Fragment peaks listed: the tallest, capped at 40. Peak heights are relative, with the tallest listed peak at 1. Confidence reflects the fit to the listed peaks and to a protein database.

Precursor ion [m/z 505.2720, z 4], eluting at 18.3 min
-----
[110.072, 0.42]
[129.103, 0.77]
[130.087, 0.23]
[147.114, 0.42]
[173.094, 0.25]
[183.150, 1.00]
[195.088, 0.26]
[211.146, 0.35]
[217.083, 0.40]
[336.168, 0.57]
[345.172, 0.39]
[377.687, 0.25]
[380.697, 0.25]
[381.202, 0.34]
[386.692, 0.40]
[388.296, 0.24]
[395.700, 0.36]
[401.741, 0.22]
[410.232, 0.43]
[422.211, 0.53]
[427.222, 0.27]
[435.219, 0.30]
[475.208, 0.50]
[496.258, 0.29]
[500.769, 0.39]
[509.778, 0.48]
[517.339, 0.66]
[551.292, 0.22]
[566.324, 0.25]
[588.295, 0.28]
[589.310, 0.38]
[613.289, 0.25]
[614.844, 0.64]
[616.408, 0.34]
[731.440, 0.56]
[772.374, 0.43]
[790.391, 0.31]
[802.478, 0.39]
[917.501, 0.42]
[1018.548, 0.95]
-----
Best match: AEHHLTTPITDADVEKLK - 0.99
Precursor error: +5.4 ppm; Share of listed intensity explained: 86%; Backbone bonds with an ion: 13 of 17; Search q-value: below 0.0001; Protein: Fumarate hydratase (C3Y92_04750, A0A4P6HN80); Residues: 2-19; Precursor neutral mass: 2017.059 Da; Residues whose order the peaks leave open: A1-H4, K16-L17
Peak identities: 183.150: internal PI-CO | 1018.548: y(9)+ | 129.103: y(1)-H2O+ | 517.339: y(4)+ | 614.844: y(11)++ | 336.168: b(6)-H2O++ | 731.440: y(6)+ | 475.208: b(4)+ | 509.778: y(9)++ | 410.232: y(11)+++ | 772.374: b(7)-H2O+ | 917.501: y(8)+ | 147.114: y(1)+ | 110.072: imm. H | 386.692: b(7)-H2O++ | 217.083: internal TD | 345.172: b(6)++ | 802.478: y(7)+ | 500.769: b(9)++ | 395.700: b(7)++ | 211.146: internal PI | 616.408: y(5)+ | 790.391: b(7)+ | 435.219: b(8)-H2O++ | 588.295: b(5)+ | 427.222: internal PITD | 566.324: y(10)++ | 613.289: internal PITDAD | 173.094: a(2)+ | 388.296: y(3)+ | 130.087: y(1)-NH3+ | 551.292: b(10)++ | 401.741: y(7)++

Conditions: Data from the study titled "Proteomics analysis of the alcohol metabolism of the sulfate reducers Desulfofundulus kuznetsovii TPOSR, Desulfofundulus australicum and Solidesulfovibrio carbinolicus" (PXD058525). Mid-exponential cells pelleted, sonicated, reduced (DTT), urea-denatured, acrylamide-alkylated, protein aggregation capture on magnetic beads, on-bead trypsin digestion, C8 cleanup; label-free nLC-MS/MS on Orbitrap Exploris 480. The sample: material: cells; genotype: wild type; treatment: electron donor: ethanol; dose: 20 mM; medium: sulfate basal medium with cobalt and vitamin B12; time: mid-exponential phase. The proteins were cleaved with trypsin. Note that the data were acquired on Orbitrap Exploris 480 with HCD fragmentation.